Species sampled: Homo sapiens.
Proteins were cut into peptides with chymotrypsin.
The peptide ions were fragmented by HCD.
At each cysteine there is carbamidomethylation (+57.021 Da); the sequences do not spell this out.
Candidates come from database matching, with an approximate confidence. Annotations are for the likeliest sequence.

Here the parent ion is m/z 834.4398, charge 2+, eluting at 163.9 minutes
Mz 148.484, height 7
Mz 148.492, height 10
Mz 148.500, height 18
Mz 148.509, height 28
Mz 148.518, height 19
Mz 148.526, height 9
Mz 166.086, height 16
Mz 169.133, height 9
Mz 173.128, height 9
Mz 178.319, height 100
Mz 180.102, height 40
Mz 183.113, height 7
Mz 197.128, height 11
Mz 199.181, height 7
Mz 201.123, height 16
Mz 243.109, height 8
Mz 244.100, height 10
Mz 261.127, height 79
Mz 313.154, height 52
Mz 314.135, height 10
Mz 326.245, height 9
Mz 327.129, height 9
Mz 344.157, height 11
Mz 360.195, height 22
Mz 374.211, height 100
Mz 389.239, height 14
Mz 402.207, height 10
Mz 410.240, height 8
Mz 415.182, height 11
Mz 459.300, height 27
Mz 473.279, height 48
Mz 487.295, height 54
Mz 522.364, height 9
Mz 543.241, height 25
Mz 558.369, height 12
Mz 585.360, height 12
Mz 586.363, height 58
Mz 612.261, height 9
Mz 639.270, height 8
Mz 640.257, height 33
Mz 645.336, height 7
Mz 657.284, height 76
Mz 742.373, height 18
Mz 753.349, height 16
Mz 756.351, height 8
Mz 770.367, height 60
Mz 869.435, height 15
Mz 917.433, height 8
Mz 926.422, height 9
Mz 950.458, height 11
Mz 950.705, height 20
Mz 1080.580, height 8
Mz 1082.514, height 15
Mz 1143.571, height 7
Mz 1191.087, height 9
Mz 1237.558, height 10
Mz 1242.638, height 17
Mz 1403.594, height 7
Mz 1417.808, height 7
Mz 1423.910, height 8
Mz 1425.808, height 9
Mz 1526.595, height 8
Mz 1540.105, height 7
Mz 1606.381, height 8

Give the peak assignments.
ion	m/z
y1	166.086
b2-CH4SO	197.128
b2	261.127
y2	313.154
internal-PTD	314.135
internal-IIV	326.245
internal-TQN	344.157
b3	374.211
internal-PTDT	415.182
a4	459.300
internal-M(+15.99)IIV	473.279
b4	487.295
b5-CH4SO	522.364
internal-PTDTQ	543.241
a5	558.369
b5	586.363
internal-PTDTQN	657.284
y9	1082.514
b11	1242.638

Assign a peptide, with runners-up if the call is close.
LM(+15.99)IIVPTDTQNIFF
Estimated probability: 99%

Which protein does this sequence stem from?
Alpha-1-antichymotrypsin (SERPINA3, P01011), residues 400 to 413.